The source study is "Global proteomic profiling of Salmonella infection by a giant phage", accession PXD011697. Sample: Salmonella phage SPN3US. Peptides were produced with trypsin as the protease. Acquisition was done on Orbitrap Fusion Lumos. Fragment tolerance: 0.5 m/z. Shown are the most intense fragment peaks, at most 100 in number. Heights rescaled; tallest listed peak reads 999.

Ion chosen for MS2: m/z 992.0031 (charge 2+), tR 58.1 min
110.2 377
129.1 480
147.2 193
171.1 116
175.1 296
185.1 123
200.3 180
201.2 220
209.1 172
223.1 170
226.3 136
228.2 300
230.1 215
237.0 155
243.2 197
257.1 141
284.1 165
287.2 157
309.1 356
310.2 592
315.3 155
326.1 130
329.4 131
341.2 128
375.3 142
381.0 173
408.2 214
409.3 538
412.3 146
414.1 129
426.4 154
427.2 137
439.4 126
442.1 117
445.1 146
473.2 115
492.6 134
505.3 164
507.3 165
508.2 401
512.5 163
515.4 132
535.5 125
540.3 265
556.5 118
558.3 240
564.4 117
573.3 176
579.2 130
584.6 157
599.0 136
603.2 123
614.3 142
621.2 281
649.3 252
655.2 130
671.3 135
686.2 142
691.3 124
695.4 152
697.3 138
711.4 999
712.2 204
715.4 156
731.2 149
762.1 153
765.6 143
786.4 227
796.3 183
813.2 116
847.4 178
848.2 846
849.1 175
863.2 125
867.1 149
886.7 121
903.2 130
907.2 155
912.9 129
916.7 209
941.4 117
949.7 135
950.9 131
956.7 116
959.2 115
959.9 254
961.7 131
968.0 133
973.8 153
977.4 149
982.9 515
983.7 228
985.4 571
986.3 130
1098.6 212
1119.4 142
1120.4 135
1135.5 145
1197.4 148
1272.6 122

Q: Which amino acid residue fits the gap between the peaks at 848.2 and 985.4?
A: It works out to 137.2, which fits histidine (H) (residue mass 137.1).

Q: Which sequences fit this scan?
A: {"TGAAGSLIDVLHHPGMNHR": 0.99}

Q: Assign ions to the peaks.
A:
- 110.2: H immonium
- 175.1: y1
- 230.1: b3
- 408.2: y3-H2O
- 445.1: b6
- 540.3: b7-H2O or y4-NH3
- 558.3: b7
- 614.3: y5
- 671.3: b8
- 711.4: y6
- 712.2: y6 M+1
- 786.4: b9
- 848.2: y7
- 849.1: y7 M+1
- 982.9: prec-H2O++
- 985.4: y8
- 986.3: y8 M+1
- 1098.6: y9

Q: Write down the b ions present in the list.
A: b3, b6, b7, b8 and b9.

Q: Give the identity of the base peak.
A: m/z 711.4 is identified as y6, representing the last 6 residues (PGMNHR), charge 1+.

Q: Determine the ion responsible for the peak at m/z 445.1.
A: Identity of m/z 445.1: b6 - the first 6 residues (TGAAGS), charge 1+.

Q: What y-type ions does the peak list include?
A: y1, y5, y6, y7, y8 and y9.